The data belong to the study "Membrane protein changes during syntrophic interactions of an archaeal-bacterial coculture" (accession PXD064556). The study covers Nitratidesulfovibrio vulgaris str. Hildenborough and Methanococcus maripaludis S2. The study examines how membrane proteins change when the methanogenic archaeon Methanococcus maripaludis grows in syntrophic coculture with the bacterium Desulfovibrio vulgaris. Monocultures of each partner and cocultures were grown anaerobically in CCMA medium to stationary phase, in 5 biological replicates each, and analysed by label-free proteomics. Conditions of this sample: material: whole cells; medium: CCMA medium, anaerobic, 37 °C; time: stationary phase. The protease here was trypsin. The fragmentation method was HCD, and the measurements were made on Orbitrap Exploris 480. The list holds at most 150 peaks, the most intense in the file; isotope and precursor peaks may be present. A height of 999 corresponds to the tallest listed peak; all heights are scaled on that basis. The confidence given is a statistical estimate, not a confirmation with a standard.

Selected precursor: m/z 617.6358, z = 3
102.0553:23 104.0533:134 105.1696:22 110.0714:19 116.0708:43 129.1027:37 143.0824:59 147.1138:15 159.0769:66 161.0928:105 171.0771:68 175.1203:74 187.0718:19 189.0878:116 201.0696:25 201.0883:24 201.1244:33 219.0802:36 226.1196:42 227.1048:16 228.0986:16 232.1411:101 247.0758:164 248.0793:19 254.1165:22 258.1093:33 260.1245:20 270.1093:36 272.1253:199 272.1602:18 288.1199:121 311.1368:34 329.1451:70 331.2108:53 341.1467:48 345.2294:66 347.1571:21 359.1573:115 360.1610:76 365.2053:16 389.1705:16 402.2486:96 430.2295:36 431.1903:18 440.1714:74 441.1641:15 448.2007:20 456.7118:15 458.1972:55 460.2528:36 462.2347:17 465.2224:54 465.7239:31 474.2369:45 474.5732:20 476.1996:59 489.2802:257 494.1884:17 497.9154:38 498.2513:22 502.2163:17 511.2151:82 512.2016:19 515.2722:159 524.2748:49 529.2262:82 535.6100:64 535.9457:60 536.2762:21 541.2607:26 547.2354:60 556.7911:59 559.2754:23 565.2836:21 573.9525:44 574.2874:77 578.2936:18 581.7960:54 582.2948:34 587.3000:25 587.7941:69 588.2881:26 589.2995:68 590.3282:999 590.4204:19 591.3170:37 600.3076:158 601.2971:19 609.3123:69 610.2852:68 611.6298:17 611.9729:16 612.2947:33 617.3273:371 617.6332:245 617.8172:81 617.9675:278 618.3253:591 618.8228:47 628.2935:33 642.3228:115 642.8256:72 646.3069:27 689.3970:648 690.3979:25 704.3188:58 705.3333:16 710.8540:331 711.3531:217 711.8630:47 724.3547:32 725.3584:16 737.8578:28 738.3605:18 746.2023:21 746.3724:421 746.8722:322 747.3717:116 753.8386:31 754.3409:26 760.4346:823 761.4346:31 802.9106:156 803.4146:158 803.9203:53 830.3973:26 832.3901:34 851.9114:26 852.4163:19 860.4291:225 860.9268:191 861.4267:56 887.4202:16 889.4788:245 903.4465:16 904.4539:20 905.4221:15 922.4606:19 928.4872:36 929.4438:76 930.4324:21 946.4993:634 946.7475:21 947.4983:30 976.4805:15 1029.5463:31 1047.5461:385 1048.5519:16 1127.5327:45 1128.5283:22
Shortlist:
  MDIAHRPTPQDEDVAR [99%]
Calculated monoisotopic mass: 1849.8741 Da; Explained intensity: 34%; Protein: ATP-dependent RNA helicase, DEAD/DEAH box family (DVU_3088, Q726L8); Protein positions: 397-412; Taxon: Nitratidesulfovibrio vulgaris; Observed mass: 1849.886 Da; Order not fixed by the main ion series: P7-T8, V14-A15
Fragment annotation: imm E 102.0553, imm M 104.0533, imm H 110.0714, y1 175.1203, a2 219.0802, b2 247.0758, b2 13C 248.0793, int PQD 341.1467, y3 345.2294, int AHR 365.2053, b4 431.1903, y8-NH3²⁺ 456.7118, y4 460.2528, y8²⁺ 465.2224, y8²⁺ 13C 465.7239, y13³⁺ 497.9154, y13³⁺ 13C 498.2513, y14³⁺ 535.6100, y14³⁺ 13C 535.9457, y14³⁺ 13C2 536.2762, b10-H2O²⁺ 565.2836, y15³⁺ 573.9525, b10²⁺ 574.2874, y5 589.2995, precursor-H2O³⁺ 611.6298, precursor³⁺ 617.6332, precursor³⁺ 13C 617.9675, y11²⁺ 642.3228, y11²⁺ 13C 642.8256, y6 704.3188, y12²⁺ 710.8540, y12²⁺ 13C 711.3531, b6 724.3547, b6 13C 725.3584, y13-NH3²⁺ 737.8578, y13-NH3²⁺ 13C 738.3605, y13²⁺ 746.3724, y13²⁺ 13C 746.8722, y13²⁺ 13C2 747.3717, b13²⁺ 753.8386, b13²⁺ 13C 754.3409, y14²⁺ 802.9106, y14²⁺ 13C 803.4146, y14²⁺ 13C2 803.9203, y7 832.3901, y15-NH3²⁺ 851.9114, y15-NH3²⁺ 13C 852.4163, y15²⁺ 860.4291, y15²⁺ 13C 860.9268, y15²⁺ 13C2 861.4267, b8-H2O 904.4539, b8-NH3 905.4221, b8 922.4606, y8 929.4438, y10 1127.5327, y10 13C 1128.5283
Probably mixed in: STTGEAVTSAVGR [z=2] - b2 189.0878, y2 232.1411, y3 331.2108, b4 347.1571, y4 402.2486, b5 476.1996, y5 489.2802, b6 547.2354, y6 590.3282, b7 646.3069, y7 689.3970, y8 760.4346, y9 889.4788, y10 946.4993, y11 1047.5461